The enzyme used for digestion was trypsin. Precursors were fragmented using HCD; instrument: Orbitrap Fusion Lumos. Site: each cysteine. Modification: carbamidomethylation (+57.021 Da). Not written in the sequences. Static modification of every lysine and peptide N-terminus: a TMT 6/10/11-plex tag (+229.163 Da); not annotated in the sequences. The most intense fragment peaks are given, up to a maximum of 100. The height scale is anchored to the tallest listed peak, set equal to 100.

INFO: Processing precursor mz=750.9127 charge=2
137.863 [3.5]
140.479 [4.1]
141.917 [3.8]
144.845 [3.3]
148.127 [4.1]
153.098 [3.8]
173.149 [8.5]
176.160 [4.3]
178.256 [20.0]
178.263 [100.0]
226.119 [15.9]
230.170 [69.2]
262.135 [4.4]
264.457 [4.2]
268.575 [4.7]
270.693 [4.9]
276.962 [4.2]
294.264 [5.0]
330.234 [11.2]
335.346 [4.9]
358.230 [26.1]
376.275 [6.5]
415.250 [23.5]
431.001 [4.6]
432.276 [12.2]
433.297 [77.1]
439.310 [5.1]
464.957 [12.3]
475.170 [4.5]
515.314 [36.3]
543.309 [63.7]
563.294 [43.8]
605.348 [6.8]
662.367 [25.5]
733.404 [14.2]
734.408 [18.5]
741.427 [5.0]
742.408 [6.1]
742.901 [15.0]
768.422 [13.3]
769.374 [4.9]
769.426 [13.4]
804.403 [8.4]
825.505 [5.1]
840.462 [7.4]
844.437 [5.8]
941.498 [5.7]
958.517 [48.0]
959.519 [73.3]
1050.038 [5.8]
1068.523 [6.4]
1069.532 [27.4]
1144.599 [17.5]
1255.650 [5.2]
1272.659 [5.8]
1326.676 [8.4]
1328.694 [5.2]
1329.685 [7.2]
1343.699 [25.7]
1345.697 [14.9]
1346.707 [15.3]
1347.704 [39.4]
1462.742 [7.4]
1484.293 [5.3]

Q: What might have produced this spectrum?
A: {"QGQPQAGGDGK": "99%"}

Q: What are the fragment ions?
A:
433.297 → y2
230.170 → tag ion
543.309 → b3
958.517 → y8
563.294 → y10-18^2
515.314 → a3
358.230 → b1
662.367 → y5
415.250 → b2
226.119 → internal QP
733.404 → y6
768.422 → b5
330.234 → a1
605.348 → y4
376.275 → y1
1068.523 → b9
844.437 → y7-17
941.498 → y8-17

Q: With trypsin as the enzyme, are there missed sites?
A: Missed cleavages: none.

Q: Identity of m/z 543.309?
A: m/z 543.309 is identified as b3, representing the first 3 residues (QGQ), charge 1+.

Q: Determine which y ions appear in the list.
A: y1, y2, y4, y5, y6 and y8.